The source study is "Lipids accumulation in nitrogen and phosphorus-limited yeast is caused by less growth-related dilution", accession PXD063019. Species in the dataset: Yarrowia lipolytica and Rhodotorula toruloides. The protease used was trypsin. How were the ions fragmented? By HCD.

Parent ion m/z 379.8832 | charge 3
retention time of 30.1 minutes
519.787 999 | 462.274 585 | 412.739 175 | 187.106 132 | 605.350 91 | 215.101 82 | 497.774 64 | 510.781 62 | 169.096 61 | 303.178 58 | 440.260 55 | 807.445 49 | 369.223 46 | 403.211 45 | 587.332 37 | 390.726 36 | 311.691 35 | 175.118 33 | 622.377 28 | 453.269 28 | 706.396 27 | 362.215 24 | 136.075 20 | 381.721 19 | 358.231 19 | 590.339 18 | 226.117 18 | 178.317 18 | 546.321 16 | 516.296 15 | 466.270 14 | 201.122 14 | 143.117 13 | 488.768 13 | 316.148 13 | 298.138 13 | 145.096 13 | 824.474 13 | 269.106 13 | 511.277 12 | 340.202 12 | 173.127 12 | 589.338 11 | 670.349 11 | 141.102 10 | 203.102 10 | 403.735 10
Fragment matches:
519.787,y9++
462.274,y8++
412.739,y7++
187.106,a2+
605.350,y5-NH3+
215.101,b2+
510.781,y9-H2O++
303.178,y5-NH3++
807.445,y7-NH3+
369.223,y3+
311.691,y5++
175.118,y1+
622.377,y5+
453.269,y8-H2O++
706.396,y6-NH3+
362.215,y6++
201.122,internal VT
316.148,internal DVT
298.138,internal DVT-H2O
824.474,y7+
511.277,y9-NH3++
173.127,internal VT-CO
203.102,internal TT
403.735,y7-H2O++
Leading candidate: VDVTTPRPPR 99%
Monoisotopic mass: 1136.6302 Da; Precursor mass error: -2.1 ppm; Matched intensity: 82%; Bonds covered: 7 of 9; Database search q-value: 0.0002; Neutral mass: 1136.628 Da; Residues whose order the peaks leave open: P6-R7